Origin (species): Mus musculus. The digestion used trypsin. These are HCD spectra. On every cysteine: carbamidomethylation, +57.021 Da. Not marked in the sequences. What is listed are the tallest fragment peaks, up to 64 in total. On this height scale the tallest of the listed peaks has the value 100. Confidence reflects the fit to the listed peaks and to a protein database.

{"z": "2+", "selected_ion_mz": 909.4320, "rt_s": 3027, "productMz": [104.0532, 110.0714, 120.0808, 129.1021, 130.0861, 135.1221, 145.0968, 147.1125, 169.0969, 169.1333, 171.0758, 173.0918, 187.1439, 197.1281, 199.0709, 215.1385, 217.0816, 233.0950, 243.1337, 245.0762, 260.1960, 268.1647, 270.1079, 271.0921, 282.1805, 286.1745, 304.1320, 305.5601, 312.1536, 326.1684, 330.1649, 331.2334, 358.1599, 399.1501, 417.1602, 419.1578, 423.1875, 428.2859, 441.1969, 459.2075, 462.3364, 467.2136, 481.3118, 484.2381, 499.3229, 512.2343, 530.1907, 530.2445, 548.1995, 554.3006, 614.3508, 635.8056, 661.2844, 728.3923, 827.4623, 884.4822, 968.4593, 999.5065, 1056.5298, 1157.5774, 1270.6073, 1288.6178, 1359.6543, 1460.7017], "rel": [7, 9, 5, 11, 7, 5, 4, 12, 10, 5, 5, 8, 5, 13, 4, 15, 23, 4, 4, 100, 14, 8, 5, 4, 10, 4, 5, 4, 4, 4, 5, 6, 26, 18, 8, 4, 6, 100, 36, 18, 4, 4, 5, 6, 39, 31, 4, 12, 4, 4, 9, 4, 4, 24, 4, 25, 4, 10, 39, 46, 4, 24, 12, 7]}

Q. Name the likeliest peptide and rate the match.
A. DEITAMTGDGVNDAPALK
How sure: secure, 99%
Alternative assignments: none

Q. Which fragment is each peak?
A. 104.0532 (imm(M)), 129.1021 (y1-H2O), 130.0861 (y1-NH3), 145.0968 (int. TA-CO), 147.1125 (y1), 169.0969 (int. AP), 173.0918 (int. TA), 187.1439 (int. IT-CO), 197.1281 (int. IT-H2O), 215.1385 (int. IT), 217.0816 (a2), 233.0950 (int. MT), 243.1337 (int. EI), 245.0762 (b2), 260.1960 (y2), 268.1647 (int. ITA-H2O), 282.1805 (int. PAL), 286.1745 (int. ITA), 304.1320 (int. TAM), 330.1649 (a3), 331.2334 (y3), 358.1599 (b3), 428.2859 (y4), 441.1969 (b4-H2O), 459.2075 (b4), 499.3229 (y5), 512.2343 (b5-H2O), 530.2445 (b5), 614.3508 (y6), 635.8056 (y13-H2O 2+), 661.2844 (b6), 728.3923 (y7), 827.4623 (y8), 884.4822 (y9), 999.5065 (y10), 1056.5298 (y11), 1157.5774 (y12), 1270.6073 (y13-H2O), 1288.6178 (y13), 1359.6543 (y14), 1460.7017 (y15)